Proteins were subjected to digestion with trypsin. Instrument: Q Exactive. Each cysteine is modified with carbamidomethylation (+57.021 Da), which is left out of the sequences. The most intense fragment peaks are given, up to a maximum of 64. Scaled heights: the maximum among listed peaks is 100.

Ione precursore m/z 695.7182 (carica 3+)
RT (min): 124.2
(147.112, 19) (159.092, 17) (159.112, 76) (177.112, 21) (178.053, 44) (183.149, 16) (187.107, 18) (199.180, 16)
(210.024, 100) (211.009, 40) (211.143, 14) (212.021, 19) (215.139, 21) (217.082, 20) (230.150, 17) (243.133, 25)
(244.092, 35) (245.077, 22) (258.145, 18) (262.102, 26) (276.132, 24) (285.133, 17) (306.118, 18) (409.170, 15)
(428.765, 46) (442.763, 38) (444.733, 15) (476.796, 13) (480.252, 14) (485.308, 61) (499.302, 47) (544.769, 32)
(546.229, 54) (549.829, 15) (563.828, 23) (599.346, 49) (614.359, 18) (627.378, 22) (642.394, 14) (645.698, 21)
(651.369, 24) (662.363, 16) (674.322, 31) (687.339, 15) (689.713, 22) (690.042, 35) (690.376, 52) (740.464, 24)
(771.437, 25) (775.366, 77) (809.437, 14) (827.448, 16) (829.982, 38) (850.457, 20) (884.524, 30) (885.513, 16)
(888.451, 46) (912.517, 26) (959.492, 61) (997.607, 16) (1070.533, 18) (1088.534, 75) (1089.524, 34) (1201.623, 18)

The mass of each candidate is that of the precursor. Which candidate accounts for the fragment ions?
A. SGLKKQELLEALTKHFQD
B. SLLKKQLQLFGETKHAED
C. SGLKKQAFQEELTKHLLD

Answer: A, SGLKKQELLEALTKHFQD. Count of matched b and y ions: 23 for A, 0 for B and 3 for C.

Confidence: firm
Annotation: {"215.139": "LT internal", "230.150": "a3", "243.133": "EL internal", "244.092": "y2-H2O", "245.077": "y2-NH3", "258.145": "b3", "262.102": "y2", "276.132": "FQ internal", "285.133": "HF internal", "409.170": "y3", "442.763": "b8++", "444.733": "y7++", "480.252": "y8++", "499.302": "b9++", "544.769": "y9++", "546.229": "y4", "563.828": "b10++", "599.346": "b11++", "642.394": "b6", "674.322": "y5", "689.713": "precursor-H2O+++", "690.042": "precursor-NH3+++", "690.376": "precursor-NH3+++ M+1", "771.437": "b7", "775.366": "y6", "829.982": "b15-H2O++", "850.457": "y14++", "884.524": "b8", "888.451": "y7", "912.517": "b16++", "959.492": "y8", "997.607": "b9", "1070.533": "y9-H2O", "1088.534": "y9", "1201.623": "y10"}